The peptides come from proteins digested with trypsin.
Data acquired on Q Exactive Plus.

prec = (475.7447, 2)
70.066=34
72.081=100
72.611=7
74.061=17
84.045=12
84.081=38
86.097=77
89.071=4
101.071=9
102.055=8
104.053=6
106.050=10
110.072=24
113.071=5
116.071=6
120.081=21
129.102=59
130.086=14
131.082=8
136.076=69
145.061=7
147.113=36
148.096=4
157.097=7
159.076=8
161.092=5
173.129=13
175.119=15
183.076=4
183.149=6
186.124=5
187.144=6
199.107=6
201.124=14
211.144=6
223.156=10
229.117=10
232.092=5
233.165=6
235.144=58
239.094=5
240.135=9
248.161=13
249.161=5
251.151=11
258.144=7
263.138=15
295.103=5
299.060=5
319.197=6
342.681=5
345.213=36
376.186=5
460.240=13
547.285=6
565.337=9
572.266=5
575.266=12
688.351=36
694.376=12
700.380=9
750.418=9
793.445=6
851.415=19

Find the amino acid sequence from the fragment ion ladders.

Converting the precursor at m/z 475.7447 (2+) to neutral mass gives 949.475 Da.

With water plus a proton (19.018) as the starting point, the y ladder from the C-terminus reads:
y1 147.113: +128.095 = K
y2 248.161: +101.048 = T
y3 345.213: +97.052 = P
y4 460.240: +115.027 = D
y5 575.266: +115.026 = D
y6 688.351: +113.085 = L/I
y7 851.415: +163.064 = Y
From: last y ion; to: whole peptide (MH+); difference: 99.07 = V

Matched to VYLDDPTK, 949.476 Da calc. Caveat: nothing in these steps tells L from I.

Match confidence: 99%
Ions assigned:
* 70.066 = imm P
* 72.081 = imm V
* 74.061 = imm T
* 84.081 = imm K-NH3
* 86.097 = imm L/I
* 129.102 = y1-H2O+
* 130.086 = y1-NH3+
* 136.076 = imm Y
* 147.113 = y1+
* 199.107 = internal-PT
* 201.124 = internal-LD-CO
* 229.117 = internal-LD
* 235.144 = a2+
* 248.161 = y2+
* 263.138 = b2+
* 345.213 = y3+
* 460.240 = y4+
* 575.266 = y5+
* 688.351 = y6+
* 851.415 = y7+